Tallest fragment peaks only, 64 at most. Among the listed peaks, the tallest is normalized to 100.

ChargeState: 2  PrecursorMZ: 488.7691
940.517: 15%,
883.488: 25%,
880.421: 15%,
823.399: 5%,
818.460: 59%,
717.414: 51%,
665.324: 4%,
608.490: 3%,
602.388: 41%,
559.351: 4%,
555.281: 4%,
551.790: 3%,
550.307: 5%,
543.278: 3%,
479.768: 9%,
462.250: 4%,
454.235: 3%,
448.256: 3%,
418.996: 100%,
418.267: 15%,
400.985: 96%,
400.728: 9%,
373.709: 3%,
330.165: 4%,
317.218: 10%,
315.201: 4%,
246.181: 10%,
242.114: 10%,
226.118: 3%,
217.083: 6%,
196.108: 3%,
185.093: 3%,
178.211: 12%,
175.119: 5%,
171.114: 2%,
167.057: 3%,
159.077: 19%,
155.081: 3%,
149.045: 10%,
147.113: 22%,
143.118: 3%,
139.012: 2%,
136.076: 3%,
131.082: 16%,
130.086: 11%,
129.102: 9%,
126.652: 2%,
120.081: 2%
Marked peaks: y_1 = 147.113, y_2 = 246.181, y_3 = 317.218, y_4 = 418.267, y_6 = 602.388, y_7 = 717.414, y_8 = 818.460, b_2 = 159.077, y_1-H2O = 129.102, y_1-NH3 = 130.086, y_8-H2O^2 = 400.728, b_3-H2O = 242.114, a_2 = 131.082, p-H2O^2 = 479.768, int AV-CO = 143.118, int AV = 171.114, int TD = 217.083, int TDL = 330.165
Candidates, best first:
1. GTTDLATAVK [secure]
Modifications: none; Calculated mass: 975.5237 Da; Precursor error: -0.0 ppm; Bond coverage: 7 of 9; Taxon: Trichoplusia ni; Precursor neutral mass: 975.524 Da; Order not fixed by the main ion series: G1-T2, L5-A6

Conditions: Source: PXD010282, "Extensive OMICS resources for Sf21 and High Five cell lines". The study covers Spodoptera frugiperda and Trichoplusia ni. Conditions of this sample: strain: High Five; material: cells; extract: tryptic peptides, high pH reversed-phase prefractionated; method: MaxQuant Andromeda peak list, HCD FTMS. The proteins had been digested by trypsin. Note that fragments of known charge are reported as if singly charged.